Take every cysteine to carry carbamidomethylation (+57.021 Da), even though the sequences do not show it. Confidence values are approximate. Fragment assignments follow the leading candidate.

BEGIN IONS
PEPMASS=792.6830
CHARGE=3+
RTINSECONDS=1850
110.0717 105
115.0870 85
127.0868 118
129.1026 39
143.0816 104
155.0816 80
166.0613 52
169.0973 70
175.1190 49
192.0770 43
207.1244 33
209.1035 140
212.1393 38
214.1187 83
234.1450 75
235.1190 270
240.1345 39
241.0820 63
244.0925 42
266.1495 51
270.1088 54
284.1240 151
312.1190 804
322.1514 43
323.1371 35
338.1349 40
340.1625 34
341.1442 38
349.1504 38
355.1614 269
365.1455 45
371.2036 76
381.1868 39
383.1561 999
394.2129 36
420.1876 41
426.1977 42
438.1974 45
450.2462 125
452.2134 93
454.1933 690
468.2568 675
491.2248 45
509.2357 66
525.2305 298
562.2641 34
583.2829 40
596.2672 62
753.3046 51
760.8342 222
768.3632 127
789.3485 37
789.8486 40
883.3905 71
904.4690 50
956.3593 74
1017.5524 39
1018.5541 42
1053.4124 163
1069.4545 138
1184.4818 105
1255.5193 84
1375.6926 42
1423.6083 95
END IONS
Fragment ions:
ion	m/z
imm H	110.0717
internal AA-CO	115.0870
internal GP-CO	127.0868
y1-H2O	129.1026
internal AA	143.0816
internal GP	155.0816
internal PA	169.0973
internal PH-CO	207.1244
internal AAA	214.1187
y2	234.1450
internal PH	235.1190
internal PAA	240.1345
b2-NH3	241.0820
internal QD	244.0925
internal PPA	266.1495
internal DGP	270.1088
b3-NH3	312.1190
internal PHS	322.1514
internal QDP	341.1442
internal PAAD	355.1614
y3	371.2036
b4-NH3	383.1561
y4-H2O	450.2462
internal PPAAD	452.2134
b5-NH3	454.1933
y4	468.2568
internal PPAADG	509.2357
b6-NH3	525.2305
y5	583.2829
b7-NH3	596.2672
y15^2+	760.8342
y7	768.3632
y16^2+	789.3485
y16^2+ M+1	789.8486
y8	883.3905
y10	1069.4545
y11	1184.4818
y12	1255.5193
y14	1423.6083
Matches: {"QEAAAAAADGPPAADGEDGQDPHSK": "secure, 99%"}
Modified residues: none | Molecular formula: C96H146N30O41 | Precursor error: +0.4 ppm | Explained intensity: 82% | Source protein: Thioredoxin domain-containing protein 5 (TXNDC5, Q8NBS9) | Position in protein: 39-63 | Protein's organism: Homo sapiens | Order taken from the database: Q1-D9, P12-A13, G16-E17, G19-Q20, S24-K25

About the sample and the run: Sample: Homo sapiens. Conditions of this sample: strain: primary human umbilical vein endothelial cells (HUVEC); material: cells; extract: nuclear protein fraction; treatment: untreated control; method: Q Exactive, data-dependent label-free. The fragmentation method was HCD.